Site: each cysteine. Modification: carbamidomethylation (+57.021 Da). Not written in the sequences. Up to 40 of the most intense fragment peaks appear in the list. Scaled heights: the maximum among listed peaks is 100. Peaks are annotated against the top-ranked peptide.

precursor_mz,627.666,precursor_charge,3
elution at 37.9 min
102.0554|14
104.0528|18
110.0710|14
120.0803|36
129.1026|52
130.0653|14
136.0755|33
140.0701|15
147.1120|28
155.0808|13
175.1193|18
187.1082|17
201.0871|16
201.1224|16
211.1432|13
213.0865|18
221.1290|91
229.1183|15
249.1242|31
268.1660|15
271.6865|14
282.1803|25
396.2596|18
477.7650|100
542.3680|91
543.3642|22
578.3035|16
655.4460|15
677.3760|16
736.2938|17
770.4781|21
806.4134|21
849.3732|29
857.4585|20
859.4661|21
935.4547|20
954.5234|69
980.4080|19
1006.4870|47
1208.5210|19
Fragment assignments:
m/z 147.1120: y1 +K
m/z 542.3680: y5
m/z 271.6865: y5²⁺
m/z 655.4460: y6 +I
m/z 770.4781: y7 +D
m/z 129.1026: y1-H2O
m/z 213.0865: b2-H2O
m/z 736.2938: b7-H2O
m/z 849.3732: b8-H2O
m/z 980.4080: b9-H2O
m/z 1208.5210: b11-H2O
m/z 102.0554: a1
m/z 268.1660: internal IPG
m/z 396.2596: internal PGLK
m/z 104.0528: immonium M
m/z 110.0710: immonium H
Sequence: ETAEGHEIMLDIPGLKK
Match probability: 90%
Modifications: none
Elemental formula: C82H137N21O27S
Calculated monoisotopic mass: 1879.9713 Da
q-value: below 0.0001
Measured neutral mass: 1879.976 Da
Order not shown by the fragments: E1-L10, P13-K16

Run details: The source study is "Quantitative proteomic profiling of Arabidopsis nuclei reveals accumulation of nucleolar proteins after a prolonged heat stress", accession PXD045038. Taxonomy: Arabidopsis thaliana. The sample: strain: Col-0; material: seedling nuclei; time: 15-day-old seedlings; medium: MS medium with 1% sucrose; extract: nuclear protein extract. Protease for the digest: trypsin. Measurements were performed with Q Exactive Plus as the instrument.